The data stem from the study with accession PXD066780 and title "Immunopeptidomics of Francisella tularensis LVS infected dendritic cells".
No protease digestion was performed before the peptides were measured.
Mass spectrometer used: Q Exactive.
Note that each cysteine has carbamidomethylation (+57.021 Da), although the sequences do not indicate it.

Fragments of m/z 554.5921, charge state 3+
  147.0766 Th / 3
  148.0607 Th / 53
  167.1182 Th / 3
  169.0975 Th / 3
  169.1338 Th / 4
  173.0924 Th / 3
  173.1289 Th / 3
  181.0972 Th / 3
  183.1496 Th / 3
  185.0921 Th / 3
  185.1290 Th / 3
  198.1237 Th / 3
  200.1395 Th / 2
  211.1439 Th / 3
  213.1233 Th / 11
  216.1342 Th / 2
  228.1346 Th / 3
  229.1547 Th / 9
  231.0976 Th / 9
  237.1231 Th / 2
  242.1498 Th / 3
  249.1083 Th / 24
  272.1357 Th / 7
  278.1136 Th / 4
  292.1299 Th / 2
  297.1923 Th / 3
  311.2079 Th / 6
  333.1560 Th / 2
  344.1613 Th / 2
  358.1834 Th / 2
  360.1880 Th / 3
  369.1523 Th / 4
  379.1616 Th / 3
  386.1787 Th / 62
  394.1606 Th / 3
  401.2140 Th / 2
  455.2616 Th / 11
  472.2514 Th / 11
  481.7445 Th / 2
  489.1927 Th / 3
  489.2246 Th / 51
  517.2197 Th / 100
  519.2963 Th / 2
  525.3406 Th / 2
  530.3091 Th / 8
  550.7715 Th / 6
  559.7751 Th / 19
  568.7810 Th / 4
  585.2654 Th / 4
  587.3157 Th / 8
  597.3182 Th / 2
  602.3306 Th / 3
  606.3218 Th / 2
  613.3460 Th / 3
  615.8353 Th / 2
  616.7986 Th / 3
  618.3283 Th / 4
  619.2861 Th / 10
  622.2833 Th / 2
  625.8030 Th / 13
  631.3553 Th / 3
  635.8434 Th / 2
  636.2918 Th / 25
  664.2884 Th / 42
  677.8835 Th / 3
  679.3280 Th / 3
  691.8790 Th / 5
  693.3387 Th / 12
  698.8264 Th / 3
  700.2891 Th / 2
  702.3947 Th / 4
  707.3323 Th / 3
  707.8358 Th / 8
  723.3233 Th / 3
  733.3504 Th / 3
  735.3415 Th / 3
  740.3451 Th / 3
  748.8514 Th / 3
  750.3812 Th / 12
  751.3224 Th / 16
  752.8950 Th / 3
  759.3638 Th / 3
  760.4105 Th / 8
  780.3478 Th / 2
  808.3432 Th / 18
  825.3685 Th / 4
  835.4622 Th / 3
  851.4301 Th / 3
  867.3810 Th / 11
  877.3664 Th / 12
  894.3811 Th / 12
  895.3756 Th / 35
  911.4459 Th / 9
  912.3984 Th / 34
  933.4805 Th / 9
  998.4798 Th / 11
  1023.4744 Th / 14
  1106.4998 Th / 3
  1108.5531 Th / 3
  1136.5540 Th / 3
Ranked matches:
#1 RDNMFSGSKINYTE: 99%
Molecular formula: C70H108N20O25S | Calculated monoisotopic mass: 1660.7515 Da | Intensity explained: 66% | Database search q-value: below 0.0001 | Observed mass: 1660.754 Da | Stretches of unproven order: R1-D2
Peaks accounted for:
148.0607 y1
198.1237 internal SK-H2O
200.1395 internal IN-CO
216.1342 internal SK
228.1346 internal IN
231.0976 y2-H2O
249.1083 y2
272.1357 b2
278.1136 internal NY
292.1299 internal FSG
358.1834 a3
360.1880 internal SGSK
369.1523 b3-NH3
379.1616 internal NYT
386.1787 b3
394.1606 y3-H2O
489.2246 a4
517.2197 b4
519.2963 internal KINY
559.7751 b10-H2O^2
568.7810 b10^2
616.7986 b11-H2O^2
625.8030 b11^2
636.2918 a5
664.2884 b5
698.8264 b12-NH3^2
707.3323 b12^2
723.3233 a6
748.8514 b13-H2O^2
751.3224 b6
780.3478 a7
808.3432 b7
867.3810 a8
877.3664 b8-H2O
895.3756 b8
911.4459 y8
998.4798 y9
1023.4744 b9
1108.5531 a10
1136.5540 b10